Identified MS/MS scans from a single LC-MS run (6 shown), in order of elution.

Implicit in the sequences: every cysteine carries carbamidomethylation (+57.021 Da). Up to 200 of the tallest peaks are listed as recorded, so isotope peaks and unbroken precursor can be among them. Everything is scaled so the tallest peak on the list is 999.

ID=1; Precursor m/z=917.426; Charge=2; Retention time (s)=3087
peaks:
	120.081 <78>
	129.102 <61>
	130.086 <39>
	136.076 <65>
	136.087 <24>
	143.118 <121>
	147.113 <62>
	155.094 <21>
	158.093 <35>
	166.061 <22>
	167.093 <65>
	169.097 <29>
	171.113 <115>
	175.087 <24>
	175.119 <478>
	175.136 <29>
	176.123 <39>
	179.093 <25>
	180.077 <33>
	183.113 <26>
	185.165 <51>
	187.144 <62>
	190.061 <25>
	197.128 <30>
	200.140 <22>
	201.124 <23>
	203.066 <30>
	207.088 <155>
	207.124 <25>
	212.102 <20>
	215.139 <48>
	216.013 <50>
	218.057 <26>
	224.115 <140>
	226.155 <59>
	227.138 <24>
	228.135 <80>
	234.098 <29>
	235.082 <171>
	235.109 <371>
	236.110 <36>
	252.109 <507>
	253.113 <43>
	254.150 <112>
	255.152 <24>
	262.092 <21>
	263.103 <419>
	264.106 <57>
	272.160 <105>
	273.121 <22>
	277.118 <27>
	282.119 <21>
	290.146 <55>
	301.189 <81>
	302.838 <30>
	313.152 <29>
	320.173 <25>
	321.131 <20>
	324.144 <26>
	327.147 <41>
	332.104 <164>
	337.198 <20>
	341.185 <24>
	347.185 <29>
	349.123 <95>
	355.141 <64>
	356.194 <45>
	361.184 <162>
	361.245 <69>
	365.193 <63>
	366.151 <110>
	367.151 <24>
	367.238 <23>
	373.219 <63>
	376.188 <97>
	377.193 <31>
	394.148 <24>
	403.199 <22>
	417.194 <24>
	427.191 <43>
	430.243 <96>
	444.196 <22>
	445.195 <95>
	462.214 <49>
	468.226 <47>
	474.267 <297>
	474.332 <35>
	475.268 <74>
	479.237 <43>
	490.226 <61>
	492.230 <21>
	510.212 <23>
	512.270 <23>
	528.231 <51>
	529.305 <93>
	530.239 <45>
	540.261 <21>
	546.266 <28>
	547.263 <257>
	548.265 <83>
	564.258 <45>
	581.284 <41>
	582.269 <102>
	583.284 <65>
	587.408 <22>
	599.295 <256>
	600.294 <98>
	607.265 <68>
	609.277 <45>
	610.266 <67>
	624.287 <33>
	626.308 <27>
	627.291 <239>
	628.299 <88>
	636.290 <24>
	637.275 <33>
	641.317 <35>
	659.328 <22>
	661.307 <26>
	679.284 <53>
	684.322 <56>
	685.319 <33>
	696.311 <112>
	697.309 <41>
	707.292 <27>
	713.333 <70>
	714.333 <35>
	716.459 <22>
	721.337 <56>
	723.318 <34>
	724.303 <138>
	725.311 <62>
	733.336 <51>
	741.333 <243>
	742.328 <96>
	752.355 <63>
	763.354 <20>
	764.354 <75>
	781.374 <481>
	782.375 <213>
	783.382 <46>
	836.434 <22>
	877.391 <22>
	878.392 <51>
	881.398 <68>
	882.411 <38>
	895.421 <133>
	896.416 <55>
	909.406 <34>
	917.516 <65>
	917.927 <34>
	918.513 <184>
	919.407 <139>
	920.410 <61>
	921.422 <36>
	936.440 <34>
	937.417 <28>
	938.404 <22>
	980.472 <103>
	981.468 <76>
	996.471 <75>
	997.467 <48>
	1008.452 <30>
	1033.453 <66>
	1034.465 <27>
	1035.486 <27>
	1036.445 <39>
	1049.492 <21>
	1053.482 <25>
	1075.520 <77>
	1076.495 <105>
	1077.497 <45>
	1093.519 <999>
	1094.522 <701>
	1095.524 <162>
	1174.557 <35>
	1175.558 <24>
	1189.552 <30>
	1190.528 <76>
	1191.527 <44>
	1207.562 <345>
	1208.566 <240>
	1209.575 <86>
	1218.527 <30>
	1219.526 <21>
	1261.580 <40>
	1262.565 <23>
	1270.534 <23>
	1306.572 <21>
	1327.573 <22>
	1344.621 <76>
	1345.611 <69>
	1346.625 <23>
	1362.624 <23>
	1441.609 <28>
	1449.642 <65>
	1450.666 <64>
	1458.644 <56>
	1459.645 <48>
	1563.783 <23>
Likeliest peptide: DFLNHNPTNPHWADR, secure, 99%
Modified residues: none | Monoisotopic mass: 1832.8343 Da | Explained intensity: 58% | Order taken from the database: D1-F2
Explained peaks:
- y1+ +R, 175.119
- y2+ +D, 290.146
- y3+ +A, 361.184
- y4+ +W, 547.263
- y5+ +H, 684.322
- y6+ +P, 781.374
- y7+ +N, 895.421
- y8+ +T, 996.471
- y9+ +P, 1093.519
- y10+ +N, 1207.562
- y11+ +H, 1344.621
- b2+ +DF, 263.103
- b3+ +L, 376.188
- b4+ +N, 490.226
- b5+ +H, 627.291
- b6+ +N, 741.333
- b9+ +PTN, 1053.482
- y1-NH3+, 158.093
- y2-NH3+, 273.121
- y4-NH3+, 530.239
- y6-NH3+, 764.354
- y7-NH3+, 878.392
- y9-NH3+, 1076.495
- y10-H2O+, 1189.552
- y10-NH3+, 1190.528
- b5-H2O+, 609.277
- b5-NH3+, 610.266
- b6-H2O+, 723.318
- b6-NH3+, 724.303
- b9-NH3+, 1036.445
- a2+, 235.109
- a5+, 599.295
- a6+, 713.333
- internal LN-CO, 200.140
- internal NP, 212.102
- internal NH-CO, 224.115
- internal LN, 228.135
- internal NH, 252.109
- internal NPT, 313.152
- internal HW, 324.144
- internal LNH, 365.193
- internal NHN, 366.151
- internal LNHN, 479.237
- internal HWAD, 510.212
- internal PHWAD, 607.265
- Imm-F, 120.081
- y1+ iso1, 176.123
- a2+ iso1, 236.110
- internal NH iso1, 253.113
- b2+ iso1, 264.106
- internal NHN iso1, 367.151
- b3+ iso1, 377.193
- y4+ iso1, 548.265
- a5+ iso1, 600.294
- b5+ iso1, 628.299
- y5+ iso1, 685.319
- a6+ iso1, 714.333
- b6-NH3+ iso1, 725.311
- y6+ iso1, 782.375
- y6+ iso2, 783.382
- y8+ iso1, 997.467
- y9-NH3+ iso1, 1077.497
- y9+ iso1, 1094.522
- y9+ iso2, 1095.524
- y10-NH3+ iso1, 1191.527
- y10+ iso1, 1208.566
- y10+ iso2, 1209.575

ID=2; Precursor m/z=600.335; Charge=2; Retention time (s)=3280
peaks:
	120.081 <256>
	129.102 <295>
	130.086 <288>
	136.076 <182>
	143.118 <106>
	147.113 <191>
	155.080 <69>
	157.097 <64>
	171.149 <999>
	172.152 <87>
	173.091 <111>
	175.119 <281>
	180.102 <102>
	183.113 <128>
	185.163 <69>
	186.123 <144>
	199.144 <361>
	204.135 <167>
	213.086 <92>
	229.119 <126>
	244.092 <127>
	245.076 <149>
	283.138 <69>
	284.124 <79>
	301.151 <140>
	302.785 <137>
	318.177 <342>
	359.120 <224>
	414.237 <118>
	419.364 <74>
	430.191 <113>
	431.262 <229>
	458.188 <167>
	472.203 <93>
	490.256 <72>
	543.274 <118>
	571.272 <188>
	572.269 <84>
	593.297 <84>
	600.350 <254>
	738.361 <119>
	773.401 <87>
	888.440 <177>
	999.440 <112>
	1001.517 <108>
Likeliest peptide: VVIDENVINGK, secure, 99%
Modified residues: none | Monoisotopic mass: 1198.6558 Da | Explained intensity: 60% | Order taken from the database: D4-V7
Explained peaks:
- y1+ +K, 147.113
- y2+ +G, 204.135
- y3+ +N, 318.177
- y4+ +I, 431.262
- y8+, 888.440
- y9+ +I, 1001.517
- b2+ +VV, 199.144
- y1-H2O+, 129.102
- y1-NH3+, 130.086
- y2-H2O+, 186.123
- y3-NH3+, 301.151
- y4-NH3+, 414.237
- a2+, 171.149
- internal ID, 229.119
- internal EN, 244.092
- internal DE, 245.076
- internal DEN, 359.120
- internal DENV, 458.188
- internal IDEN, 472.203
- a2+ iso1, 172.152

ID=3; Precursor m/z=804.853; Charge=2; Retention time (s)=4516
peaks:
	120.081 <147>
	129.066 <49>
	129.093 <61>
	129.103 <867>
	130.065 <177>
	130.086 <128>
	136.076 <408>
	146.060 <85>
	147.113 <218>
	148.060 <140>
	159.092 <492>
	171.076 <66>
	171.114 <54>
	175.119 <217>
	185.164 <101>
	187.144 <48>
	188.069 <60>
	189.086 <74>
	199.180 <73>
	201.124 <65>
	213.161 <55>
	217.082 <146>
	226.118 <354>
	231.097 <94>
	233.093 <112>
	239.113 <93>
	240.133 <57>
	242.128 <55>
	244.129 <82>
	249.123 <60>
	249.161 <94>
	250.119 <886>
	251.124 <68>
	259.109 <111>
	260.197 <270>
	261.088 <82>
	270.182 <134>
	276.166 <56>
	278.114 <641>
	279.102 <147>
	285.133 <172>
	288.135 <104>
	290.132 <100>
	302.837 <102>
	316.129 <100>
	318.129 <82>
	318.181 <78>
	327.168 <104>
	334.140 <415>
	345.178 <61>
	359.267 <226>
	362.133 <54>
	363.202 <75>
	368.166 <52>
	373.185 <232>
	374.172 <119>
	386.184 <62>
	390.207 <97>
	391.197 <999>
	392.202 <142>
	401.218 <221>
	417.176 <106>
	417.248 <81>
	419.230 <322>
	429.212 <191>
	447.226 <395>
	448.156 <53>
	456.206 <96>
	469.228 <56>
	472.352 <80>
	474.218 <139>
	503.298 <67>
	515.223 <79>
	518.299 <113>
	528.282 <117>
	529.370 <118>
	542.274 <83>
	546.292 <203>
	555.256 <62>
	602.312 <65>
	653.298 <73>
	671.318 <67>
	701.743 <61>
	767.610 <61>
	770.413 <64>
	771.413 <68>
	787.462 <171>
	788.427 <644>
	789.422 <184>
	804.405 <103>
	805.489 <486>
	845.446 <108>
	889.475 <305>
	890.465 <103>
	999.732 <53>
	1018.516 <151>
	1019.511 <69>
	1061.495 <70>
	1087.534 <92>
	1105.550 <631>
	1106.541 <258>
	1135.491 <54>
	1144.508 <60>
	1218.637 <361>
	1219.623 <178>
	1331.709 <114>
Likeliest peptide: TDKEGVFHTEWME, probable, 90%
Modified residues: none | Monoisotopic mass: 1607.6926 Da | Explained intensity: 10% | Order taken from the database: T1-D2, G5-E10
Explained peaks:
- y1+ +E, 148.060
- y2+ +M, 279.102
- y9+, 1135.491
- b2+ +TD, 217.082
- b3+ +K, 345.178
- b4+ +E, 474.218
- b10+, 1144.508
- y2-H2O+, 261.088
- b3-H2O+, 327.168
- b4-H2O+, 456.206
- a2+, 189.086
- Imm-F, 120.081
- Imm-W, 159.092
Likely also present: NYLLSETPSTINTR, 2+, precursor 804.91. Ions: y1+ 175.119, y2+ 276.166, b2+ 278.114, y3+ 390.207, b3+ 391.197, y7+ 788.427, y8+ 889.475, y9+ 1018.516, y10+ 1105.550, b10+ 1106.541, y11+ 1218.637, b11+ 1219.623, y12+ 1331.709

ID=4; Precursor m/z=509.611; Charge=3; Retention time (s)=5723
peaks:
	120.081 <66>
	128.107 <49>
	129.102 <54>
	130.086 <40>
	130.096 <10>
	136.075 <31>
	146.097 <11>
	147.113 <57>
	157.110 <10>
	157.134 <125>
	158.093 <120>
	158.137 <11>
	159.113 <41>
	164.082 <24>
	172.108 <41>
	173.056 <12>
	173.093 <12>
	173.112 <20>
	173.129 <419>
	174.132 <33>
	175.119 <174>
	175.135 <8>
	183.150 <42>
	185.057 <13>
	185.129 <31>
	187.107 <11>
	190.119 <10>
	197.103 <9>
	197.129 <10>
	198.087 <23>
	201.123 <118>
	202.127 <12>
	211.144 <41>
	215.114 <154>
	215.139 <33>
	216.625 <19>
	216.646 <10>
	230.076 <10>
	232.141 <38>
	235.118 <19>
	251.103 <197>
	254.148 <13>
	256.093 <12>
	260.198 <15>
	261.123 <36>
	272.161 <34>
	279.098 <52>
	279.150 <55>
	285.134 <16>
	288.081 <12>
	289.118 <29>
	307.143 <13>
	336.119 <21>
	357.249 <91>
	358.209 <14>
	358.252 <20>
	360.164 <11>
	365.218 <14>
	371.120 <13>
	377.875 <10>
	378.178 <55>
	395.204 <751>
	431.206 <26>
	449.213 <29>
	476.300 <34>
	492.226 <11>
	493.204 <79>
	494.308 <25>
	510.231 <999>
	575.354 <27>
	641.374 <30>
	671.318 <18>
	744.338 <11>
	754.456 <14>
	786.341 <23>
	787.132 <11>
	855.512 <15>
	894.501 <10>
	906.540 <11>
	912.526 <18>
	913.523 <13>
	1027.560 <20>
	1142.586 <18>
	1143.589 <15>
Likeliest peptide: LSALVGFMSLWFR, probable, 85%
Modified residues: none | Monoisotopic mass: 1525.8115 Da | Explained intensity: 21% | Order taken from the database: L1-S2, V5-F12
Explained peaks:
- y1+ +R, 175.119
- y9+, 1142.586
- b2+ +LS, 201.123
- b3+ +A, 272.161
- y1-H2O+, 157.110
- y1-NH3+, 158.093
- b3-H2O+, 254.148
- a2+, 173.129
- Imm-F, 120.081
- a2+ iso1, 174.132
- a2+ iso2, 175.135
- b2+ iso1, 202.127
- y9+ iso1, 1143.589

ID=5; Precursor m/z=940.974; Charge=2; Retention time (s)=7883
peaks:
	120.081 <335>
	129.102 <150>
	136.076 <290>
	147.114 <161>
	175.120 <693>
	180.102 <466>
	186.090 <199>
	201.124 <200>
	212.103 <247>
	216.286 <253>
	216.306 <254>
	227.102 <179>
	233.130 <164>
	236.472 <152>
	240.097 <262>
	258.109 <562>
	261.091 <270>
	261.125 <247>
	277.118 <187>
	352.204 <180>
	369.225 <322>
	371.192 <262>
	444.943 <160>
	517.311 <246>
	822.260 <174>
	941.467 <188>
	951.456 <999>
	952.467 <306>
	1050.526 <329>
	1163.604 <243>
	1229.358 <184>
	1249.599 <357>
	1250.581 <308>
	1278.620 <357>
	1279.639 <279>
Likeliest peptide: LM(+15.99)QTIDIVPETFNSTR, probable, 90%
Modified residues: oxidation on M2 | Monoisotopic mass: 1879.9350 Da | Explained intensity: 36% | Order taken from the database: L1-M2, Q3-I5, P9-T15
Explained peaks:
- y1+ +R, 175.120
- y8+, 951.456
- y9+ +V, 1050.526
- y10+ +I, 1163.604
- y11+ +D, 1278.620
- b2+ +LM(+15.99), 261.125
- a2+, 233.130
- Imm-F, 120.081
- y8+ iso1, 952.467

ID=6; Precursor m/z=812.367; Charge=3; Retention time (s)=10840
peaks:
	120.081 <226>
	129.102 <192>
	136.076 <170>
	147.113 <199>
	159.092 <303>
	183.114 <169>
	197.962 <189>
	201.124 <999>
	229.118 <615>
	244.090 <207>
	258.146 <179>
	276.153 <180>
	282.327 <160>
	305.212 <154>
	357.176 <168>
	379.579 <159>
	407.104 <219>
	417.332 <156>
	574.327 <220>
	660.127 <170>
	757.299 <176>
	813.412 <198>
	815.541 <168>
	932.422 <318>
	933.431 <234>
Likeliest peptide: DLAGWMCDVLDNINDEANIEK, probable, 90%
Modified residues: only the fixed ones | Monoisotopic mass: 2434.0781 Da | Explained intensity: 62% | Order taken from the database: D1-L2, A3-G4, W5-I13, N14-E16, A17-I19
Explained peaks:
- y1+ +K, 147.113
- y2+ +E, 276.153
- y5+ +ANI, 574.327
- y8+ +NDE, 932.422
- b2+ +DL, 229.118
- b4+ +AG, 357.176
- y1-H2O+, 129.102
- y2-H2O+, 258.146
- a2+, 201.124
- internal MCD, 407.104
- Imm-W, 159.092
- y8+ iso1, 933.431

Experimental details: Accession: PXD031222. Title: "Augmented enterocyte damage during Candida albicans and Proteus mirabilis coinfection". The study covers Candida albicans and Proteus mirabilis HI4320. Digestion: trypsin. The spectra were recorded on Q Exactive HF.